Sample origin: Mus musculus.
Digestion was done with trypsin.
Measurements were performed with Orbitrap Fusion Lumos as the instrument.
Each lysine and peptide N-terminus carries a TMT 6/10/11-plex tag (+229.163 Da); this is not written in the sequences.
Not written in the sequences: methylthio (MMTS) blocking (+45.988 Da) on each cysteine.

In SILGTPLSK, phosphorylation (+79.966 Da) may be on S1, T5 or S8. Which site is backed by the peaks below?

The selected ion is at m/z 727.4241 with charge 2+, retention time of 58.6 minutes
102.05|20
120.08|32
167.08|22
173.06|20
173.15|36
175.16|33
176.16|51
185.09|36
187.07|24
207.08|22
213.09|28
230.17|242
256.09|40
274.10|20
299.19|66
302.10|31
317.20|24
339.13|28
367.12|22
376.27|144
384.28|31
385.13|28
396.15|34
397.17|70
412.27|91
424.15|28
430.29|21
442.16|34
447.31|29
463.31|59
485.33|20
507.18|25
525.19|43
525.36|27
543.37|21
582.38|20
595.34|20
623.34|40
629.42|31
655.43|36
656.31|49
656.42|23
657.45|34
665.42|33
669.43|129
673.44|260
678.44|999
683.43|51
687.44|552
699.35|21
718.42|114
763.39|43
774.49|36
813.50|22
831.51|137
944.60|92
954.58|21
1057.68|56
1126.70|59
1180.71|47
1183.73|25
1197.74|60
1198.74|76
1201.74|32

The modified site is S1, giving S[+79.9663]ILGTPLSK. The evidence from b1 at 397.17, y6 at 831.51 and y7 at 944.60 fits S1 and not T5. Putting the modification on S1 matches y4 at 673.44, y6 at 831.51 and y7 at 944.60; putting it on S8 does not.

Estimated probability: 99%
Peak annotations:
- intact tag, 230.17
- y1, 376.27
- b1, 397.17
- b2-H3PO4, 412.27
- y2, 463.31
- b3-H3PO4, 525.36
- b4-H3PO4, 582.38
- a3, 595.34
- b3, 623.34
- y4-H2O, 655.43
- y4-NH3, 656.42
- y4, 673.44
- p-H3PO4++, 678.44
- b5-H3PO4, 683.43
- p-H2O++, 718.42
- b5-H2O, 763.39
- y5, 774.49
- y6-H2O, 813.50
- y6, 831.51
- y7, 944.60
- y8, 1057.68